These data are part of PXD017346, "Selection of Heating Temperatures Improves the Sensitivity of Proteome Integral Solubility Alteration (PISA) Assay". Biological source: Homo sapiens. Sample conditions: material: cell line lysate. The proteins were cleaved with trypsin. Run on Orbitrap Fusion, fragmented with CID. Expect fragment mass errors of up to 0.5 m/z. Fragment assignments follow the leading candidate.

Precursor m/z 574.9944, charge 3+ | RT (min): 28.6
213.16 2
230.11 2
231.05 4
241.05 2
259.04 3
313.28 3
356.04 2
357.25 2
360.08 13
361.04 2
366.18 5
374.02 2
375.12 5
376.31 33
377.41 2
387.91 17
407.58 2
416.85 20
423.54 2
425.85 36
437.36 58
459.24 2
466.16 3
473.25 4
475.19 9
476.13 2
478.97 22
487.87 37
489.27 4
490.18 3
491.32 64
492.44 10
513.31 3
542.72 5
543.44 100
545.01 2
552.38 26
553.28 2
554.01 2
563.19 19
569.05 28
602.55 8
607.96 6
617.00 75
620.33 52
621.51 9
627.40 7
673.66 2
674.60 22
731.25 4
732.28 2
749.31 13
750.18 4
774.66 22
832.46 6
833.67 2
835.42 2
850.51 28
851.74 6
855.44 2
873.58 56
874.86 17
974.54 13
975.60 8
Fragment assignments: 376.31 -> y1, 377.41 -> y1 iso1, 387.91 -> b5++, 416.85 -> y5-H2O++, 425.85 -> y5++, 437.36 -> b6++, 473.25 -> y2-H2O, 475.19 -> y6++, 478.97 -> b7-H2O++, 487.87 -> b7++, 491.32 -> y2, 492.44 -> y2 iso1, 513.31 -> b3, 543.44 -> b8-H2O++, 552.38 -> b8++, 569.05 -> precursor-H2O+++, 607.96 -> b9-H2O++, 617.00 -> b9++, 620.33 -> y3, 621.51 -> y3 iso1, 627.40 -> b4, 674.60 -> b10++, 749.31 -> y4, 750.18 -> y4 iso1, 832.46 -> y5-H2O, 850.51 -> y5, 873.58 -> b6, 974.54 -> b7, 975.60 -> b7 iso1
Assignment: [TMT6plex]-VAINFVTEEDK[TMT6plex]
Probability correct: 99%
Formula: C72[13C]8H129N15[15N]2O24
Precursor error: +0.5 ppm
Explained intensity: 83%
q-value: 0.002
Neutral mass: 1721.961 Da
Residues whose order the peaks leave open: V1-I3